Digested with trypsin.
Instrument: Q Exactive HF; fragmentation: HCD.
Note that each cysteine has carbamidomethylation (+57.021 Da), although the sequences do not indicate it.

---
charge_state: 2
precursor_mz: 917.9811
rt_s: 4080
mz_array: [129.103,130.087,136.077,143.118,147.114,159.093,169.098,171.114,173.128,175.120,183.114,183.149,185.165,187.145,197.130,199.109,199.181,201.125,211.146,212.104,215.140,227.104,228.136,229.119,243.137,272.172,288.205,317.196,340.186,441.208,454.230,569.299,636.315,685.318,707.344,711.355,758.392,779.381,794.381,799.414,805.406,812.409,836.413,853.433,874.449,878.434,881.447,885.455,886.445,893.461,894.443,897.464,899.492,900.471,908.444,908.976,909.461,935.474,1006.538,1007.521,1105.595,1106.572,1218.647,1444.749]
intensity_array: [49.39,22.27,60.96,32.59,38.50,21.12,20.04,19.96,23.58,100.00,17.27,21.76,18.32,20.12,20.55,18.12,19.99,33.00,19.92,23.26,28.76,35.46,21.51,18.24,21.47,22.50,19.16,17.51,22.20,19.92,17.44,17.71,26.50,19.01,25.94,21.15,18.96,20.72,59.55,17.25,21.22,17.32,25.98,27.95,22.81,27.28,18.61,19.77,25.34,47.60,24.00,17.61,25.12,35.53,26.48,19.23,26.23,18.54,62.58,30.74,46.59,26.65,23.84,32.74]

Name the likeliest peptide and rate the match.
EFNPELVLVSAGFDAAR, probability 99%

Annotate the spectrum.
175.12 is y1 +R, 317.20 is y3 +AA, 636.32 is y6 +GFD, 707.34 is y7 +A, 794.38 is y8 +S, 893.46 is y9 +V, 1006.54 is y10 +L, 1105.60 is y11 +V, 908.98 is precursor-H2O++, 909.46 is precursor-NH3++, 340.19 is int. PEL, 454.23 is int. NPEL

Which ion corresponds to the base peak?
You are looking at y1 at m/z 175.120, which corresponds to the last residue (R), charge 1+.

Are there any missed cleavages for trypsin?
There are none.